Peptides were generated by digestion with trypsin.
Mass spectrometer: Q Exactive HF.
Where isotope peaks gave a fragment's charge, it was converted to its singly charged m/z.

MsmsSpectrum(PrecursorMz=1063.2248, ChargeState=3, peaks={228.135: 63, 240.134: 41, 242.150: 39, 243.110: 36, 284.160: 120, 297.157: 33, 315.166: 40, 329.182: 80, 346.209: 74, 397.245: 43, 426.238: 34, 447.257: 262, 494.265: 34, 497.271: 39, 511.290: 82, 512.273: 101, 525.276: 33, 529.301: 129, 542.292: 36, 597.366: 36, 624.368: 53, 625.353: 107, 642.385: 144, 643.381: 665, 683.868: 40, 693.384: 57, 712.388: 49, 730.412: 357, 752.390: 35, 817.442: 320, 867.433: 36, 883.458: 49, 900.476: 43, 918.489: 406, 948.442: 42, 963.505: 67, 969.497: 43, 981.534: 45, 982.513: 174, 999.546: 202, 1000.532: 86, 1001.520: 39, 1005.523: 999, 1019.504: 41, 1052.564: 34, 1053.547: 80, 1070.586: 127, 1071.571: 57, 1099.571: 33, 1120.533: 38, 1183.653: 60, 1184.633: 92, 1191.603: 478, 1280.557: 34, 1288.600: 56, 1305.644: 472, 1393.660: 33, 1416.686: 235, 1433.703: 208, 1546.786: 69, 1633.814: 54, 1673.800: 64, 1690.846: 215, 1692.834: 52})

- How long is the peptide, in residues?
  It has 31 residues.

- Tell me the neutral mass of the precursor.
  That works out to 3186.653 Da: (m/z − 1.00728) × 3.

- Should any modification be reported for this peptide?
  No, none to report.

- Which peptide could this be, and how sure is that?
  LSTLNISGNVAINSLGSIQNWSTSSPVTQAK (very strong, 99%)

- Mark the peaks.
  346.21	y3
447.26	y4
643.38	y6
730.41	y7
817.44	y8
918.49	y9
1005.52	y10
1191.60	y11
1305.64	y12
1433.70	y13
1546.79	y14
1633.81	y15
1690.85	y16
529.30	b5
642.39	b6
900.48	b9
999.55	b10
1070.59	b11
329.18	y3-17
494.27	y10-18(2+)
1416.69	y13-17
1673.80	y16-17
284.16	b3-18
397.25	b4-18
511.29	b5-18
512.27	b5-17
624.37	b6-18
625.35	b6-17
712.39	b7-17
883.46	b9-17
981.53	b10-18
982.51	b10-17
228.14	internal-LN
242.15	internal-IQ
243.11	internal-QN
297.16	internal-NIS-18
315.17	internal-NIS
426.24	internal-PVTQ
497.27	internal-PVTQA

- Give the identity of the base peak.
  Ion y10 is the peak at m/z 1005.523: the last 10 residues (STSSPVTQAK), charge 1+.